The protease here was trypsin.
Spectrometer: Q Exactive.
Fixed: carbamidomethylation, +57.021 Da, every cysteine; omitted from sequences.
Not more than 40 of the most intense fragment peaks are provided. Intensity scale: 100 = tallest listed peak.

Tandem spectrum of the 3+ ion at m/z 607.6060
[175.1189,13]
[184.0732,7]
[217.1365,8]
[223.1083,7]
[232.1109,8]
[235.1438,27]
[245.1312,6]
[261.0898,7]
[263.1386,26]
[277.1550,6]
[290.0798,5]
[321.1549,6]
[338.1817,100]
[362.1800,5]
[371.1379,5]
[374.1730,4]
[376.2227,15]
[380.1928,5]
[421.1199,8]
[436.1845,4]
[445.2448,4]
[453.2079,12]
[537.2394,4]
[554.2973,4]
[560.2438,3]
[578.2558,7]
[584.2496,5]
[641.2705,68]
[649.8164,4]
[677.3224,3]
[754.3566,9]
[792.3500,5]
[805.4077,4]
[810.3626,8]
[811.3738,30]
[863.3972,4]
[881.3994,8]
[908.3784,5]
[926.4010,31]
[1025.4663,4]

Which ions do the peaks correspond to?
175.1189 (y(1) +R), 338.1817 (y(2) +Y), 453.2079 (y(3) +D), 584.2496 (y(4) +M), 641.2705 (y(5) +G), 754.3566 (y(6) +I), 811.3738 (y(7) +G), 926.4010 (y(8) +N[Deamidated]), 1025.4663 (y(9) +V), 263.1386 (b(2) +VY), 376.2227 (b(3) +L), 321.1549 (y(2)-NH3), 436.1845 (y(3)-NH3), 245.1312 (b(2)-H2O), 235.1438 (a(2)), 261.0898 (ME internal), 277.1550 (YL internal), 290.0798 (EC internal), 374.1730 (LME internal), 421.1199 (MEC internal), 537.2394 (YLME internal)

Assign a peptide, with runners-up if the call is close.
VYLMECVN[Deamidated]GIGMDYR, probability 0.99

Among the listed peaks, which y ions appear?
y1, y2, y3, y4, y5, y6, y7, y8 and y9.

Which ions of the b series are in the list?
b2 and b3.